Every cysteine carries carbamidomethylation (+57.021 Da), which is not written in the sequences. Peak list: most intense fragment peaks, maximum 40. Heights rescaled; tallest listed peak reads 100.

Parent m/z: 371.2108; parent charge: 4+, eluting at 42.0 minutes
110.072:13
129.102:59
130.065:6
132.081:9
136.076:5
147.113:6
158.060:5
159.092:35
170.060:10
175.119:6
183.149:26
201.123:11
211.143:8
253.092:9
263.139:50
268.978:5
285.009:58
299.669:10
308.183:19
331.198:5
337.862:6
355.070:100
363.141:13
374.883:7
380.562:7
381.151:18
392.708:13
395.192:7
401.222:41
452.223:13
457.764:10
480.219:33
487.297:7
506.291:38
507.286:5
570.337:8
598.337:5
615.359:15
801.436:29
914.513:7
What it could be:
1) NDIKPIWQRPSK (99%)
Modified residues: none
Chemical formula: C67H108N20O18
Monoisotopic mass: 1480.8150 Da
Error: -0.6 ppm
Explained intensity: 43%
Organism: Homo sapiens
Measured neutral mass: 1480.814 Da
Stretches of unproven order: N1-I3, P10-S11
Explained peaks: 129.102 [y1-H2O+], 147.113 [y1+], 159.092 [Imm-W], 299.669 [y5-NH3++], 308.183 [y5++], 331.198 [y3+], 337.862 [y8+++], 380.562 [y9+++], 392.708 [y6-NH3++], 401.222 [y6++], 457.764 [y7++], 487.297 [y4+], 506.291 [y8++], 570.337 [y9++], 598.337 [y5-NH3+], 615.359 [y5+], 801.436 [y6+], 914.513 [y7+]

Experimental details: The sample comes from Homo sapiens. Recorded for this sample: material: lung tissue; clinical group: lung adenocarcinoma tumor; method: nanoLC-MS/MS, Q Exactive Plus, data-dependent, label-free. For these spectra the fragmentation method was HCD.